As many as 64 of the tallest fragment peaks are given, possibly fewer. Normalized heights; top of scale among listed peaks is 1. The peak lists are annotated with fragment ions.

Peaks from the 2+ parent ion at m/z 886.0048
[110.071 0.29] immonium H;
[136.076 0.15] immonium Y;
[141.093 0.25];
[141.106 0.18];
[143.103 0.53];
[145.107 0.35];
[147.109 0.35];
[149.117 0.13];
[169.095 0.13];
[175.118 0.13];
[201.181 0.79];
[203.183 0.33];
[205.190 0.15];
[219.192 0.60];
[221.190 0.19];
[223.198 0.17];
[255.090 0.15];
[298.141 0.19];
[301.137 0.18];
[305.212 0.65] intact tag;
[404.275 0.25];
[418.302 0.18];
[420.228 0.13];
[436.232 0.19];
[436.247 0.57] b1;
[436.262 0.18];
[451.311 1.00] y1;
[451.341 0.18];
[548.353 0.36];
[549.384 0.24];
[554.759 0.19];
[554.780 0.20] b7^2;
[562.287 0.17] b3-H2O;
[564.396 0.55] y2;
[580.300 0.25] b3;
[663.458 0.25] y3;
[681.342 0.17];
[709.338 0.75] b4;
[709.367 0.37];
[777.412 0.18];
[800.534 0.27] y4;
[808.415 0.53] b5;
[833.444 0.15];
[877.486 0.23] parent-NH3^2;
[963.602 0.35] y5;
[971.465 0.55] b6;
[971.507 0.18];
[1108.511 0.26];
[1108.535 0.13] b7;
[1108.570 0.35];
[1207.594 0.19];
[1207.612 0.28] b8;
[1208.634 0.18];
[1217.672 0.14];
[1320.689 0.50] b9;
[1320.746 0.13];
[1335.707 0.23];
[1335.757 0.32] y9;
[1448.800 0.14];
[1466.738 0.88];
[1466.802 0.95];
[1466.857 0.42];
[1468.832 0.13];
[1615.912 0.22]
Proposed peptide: [iTRAQ8plex]-MGSEVYHVLK[iTRAQ8plex]
Estimated confidence: almost certain
PTMs: an iTRAQ 8-plex tag on the N-terminus and an iTRAQ 8-plex tag on K10 | Elemental formula: C66[13C]14H131N19[15N]2O21S | Calculated monoisotopic mass: 1769.9960 Da | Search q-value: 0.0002

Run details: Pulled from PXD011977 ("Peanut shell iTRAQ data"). The sample derives from Arachis hypogaea. Conditions of this sample: run type: fraction series; material: shell; extract: high-pH reversed-phase peptide fraction; itraq channels: mixed treatment conditions. Enzyme: trypsin. Spectra were acquired on TripleTOF 5600.